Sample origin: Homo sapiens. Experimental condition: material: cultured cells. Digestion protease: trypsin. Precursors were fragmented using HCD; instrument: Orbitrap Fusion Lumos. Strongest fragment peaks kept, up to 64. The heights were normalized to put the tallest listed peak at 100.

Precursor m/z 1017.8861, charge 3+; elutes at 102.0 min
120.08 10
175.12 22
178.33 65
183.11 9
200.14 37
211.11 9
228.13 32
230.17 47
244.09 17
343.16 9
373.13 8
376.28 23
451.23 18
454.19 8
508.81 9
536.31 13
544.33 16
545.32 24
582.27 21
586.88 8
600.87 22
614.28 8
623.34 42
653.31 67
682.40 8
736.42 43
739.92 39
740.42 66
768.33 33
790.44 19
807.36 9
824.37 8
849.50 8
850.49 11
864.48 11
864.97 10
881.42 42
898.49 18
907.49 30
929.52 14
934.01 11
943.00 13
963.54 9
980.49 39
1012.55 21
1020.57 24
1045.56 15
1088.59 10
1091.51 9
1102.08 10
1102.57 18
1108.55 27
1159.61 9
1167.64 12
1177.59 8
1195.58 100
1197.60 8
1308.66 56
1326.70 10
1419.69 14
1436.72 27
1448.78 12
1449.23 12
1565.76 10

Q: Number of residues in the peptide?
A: Length: 21 residues.

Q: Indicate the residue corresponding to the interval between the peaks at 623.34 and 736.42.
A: Measured gap 113.08 versus residue mass 113.08: a match to leucine or isoleucine (L/I).

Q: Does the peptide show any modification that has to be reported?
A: The answer is yes: a TMT 6/10/11-plex tag on the N-terminus, a TMT 6/10/11-plex tag on K5, carbamidomethylation on C20 and a TMT 6/10/11-plex tag on K21.

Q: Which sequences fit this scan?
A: {"[TMT6plex]-SIDNK[TMT6plex]ALYDTFSAFGNILSC[Carbamidomethyl]K[TMT6plex]": 0.99}

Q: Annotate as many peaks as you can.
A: 740.42 is b9^2 M+1; 230.17 is intact tag; 736.42 is y4; 623.34 is y3; 739.92 is b9^2; 907.49 is b12^2; 1020.57 is y7; 545.32 is b3; 376.28 is y1; 600.87 is b7^2; 790.44 is b10^2; 1102.57 is b16^2 M+1; 898.49 is b12-H2O^2; 544.33 is b6^2; 943.00 is b13^2; 536.31 is y2; 1167.64 is y8; 934.01 is b13-H2O^2; 1102.08 is b16^2; 120.08 is imm. F; 343.16 is internal IDN; 963.54 is y6; 508.81 is b5^2; 849.50 is y5; 682.40 is b8^2